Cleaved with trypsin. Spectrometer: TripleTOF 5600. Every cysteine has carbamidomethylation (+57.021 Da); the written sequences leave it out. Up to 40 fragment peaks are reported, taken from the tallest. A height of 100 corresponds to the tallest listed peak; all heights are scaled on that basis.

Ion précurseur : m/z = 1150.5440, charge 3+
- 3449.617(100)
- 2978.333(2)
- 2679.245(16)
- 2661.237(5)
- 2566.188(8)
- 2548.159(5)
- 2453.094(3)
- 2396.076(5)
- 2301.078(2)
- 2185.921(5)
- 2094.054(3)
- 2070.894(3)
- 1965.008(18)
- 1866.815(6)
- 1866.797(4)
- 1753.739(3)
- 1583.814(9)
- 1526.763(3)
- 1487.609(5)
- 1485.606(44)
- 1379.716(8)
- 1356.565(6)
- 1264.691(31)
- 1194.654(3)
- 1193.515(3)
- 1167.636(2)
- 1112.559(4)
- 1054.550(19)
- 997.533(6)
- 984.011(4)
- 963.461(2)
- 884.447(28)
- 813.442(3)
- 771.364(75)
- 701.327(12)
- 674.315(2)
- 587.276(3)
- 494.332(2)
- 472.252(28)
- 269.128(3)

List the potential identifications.
SEDFNTLRDDYEPGNLGFDPLGLLPSDPAER [firm, 99%]

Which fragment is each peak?
472.252	y(4)+
494.332	PLGLL internal
587.276	y(5)+
674.315	y(6)+
771.364	y(7)+
884.447	y(8)+
963.461	b(8)+
997.533	y(9)+
1054.550	y(10)+
1167.636	y(11)+
1193.515	b(10)+
1264.691	y(12)+
1356.565	b(11)+
1379.716	y(13)+
1485.606	b(12)+
1526.763	y(14)+
1583.814	y(15)+
1753.739	b(15)+
1866.815	b(16)+
1965.008	y(19)+
2070.894	b(18)+
2094.054	y(20)+
2185.921	b(19)+
2396.076	b(21)+
2453.094	b(22)+
2548.159	b(23)-H2O+
2566.188	b(23)+
2661.237	b(24)-H2O+
2679.245	b(24)+
2978.333	b(27)+
3449.617	precursor+